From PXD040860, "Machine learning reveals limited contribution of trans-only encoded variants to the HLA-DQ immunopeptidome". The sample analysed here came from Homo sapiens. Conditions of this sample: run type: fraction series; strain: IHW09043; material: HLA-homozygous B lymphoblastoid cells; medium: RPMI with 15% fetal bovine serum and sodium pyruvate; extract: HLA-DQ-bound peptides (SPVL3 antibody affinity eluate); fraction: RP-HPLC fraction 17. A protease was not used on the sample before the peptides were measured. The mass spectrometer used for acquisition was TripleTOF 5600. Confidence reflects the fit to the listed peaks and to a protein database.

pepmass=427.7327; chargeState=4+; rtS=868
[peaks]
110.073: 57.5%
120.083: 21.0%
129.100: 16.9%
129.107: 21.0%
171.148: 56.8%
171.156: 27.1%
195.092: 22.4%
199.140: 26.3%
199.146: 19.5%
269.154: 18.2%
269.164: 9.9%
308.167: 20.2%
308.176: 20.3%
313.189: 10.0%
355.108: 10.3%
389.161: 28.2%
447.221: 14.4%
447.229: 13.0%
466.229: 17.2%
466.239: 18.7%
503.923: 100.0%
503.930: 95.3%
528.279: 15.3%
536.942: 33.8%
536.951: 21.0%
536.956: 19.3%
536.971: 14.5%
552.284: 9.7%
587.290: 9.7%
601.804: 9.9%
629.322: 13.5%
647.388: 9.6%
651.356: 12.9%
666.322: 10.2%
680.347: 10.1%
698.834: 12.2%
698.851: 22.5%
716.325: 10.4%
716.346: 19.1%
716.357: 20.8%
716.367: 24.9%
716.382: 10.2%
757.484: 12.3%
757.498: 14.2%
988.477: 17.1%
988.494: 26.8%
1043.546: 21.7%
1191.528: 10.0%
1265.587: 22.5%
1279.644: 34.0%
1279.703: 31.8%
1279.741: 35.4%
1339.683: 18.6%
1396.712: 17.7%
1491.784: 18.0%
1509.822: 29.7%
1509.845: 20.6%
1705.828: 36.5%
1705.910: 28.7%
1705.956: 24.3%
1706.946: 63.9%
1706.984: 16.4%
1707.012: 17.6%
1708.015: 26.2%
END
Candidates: {"VVIGHVDSGKSTTTGHL": 0.99}
Monoisotopic mass: 1706.8951 Da | Mass error: +3.8 ppm | Matched intensity: 34% | Bond coverage: 11 of 16 | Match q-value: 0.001 | Order taken from the database: S8-K10, T13-G15, H16-L17
Labelled peaks:
- imm(H), 110.073
- a2, 171.148
- b2, 199.146
- y2, 269.164
- y3-H2O, 308.176
- y13³⁺, 447.221
- y14³⁺, 466.229
- y15³⁺, 503.930
- y5, 528.279
- y16³⁺, 536.951
- y11²⁺, 552.284
- y12²⁺, 601.804
- y6, 629.322
- y14²⁺, 698.851
- y7, 716.357
- y10, 988.494
- y13, 1339.683
- y14, 1396.712
- y15-H2O, 1491.784
- y15, 1509.822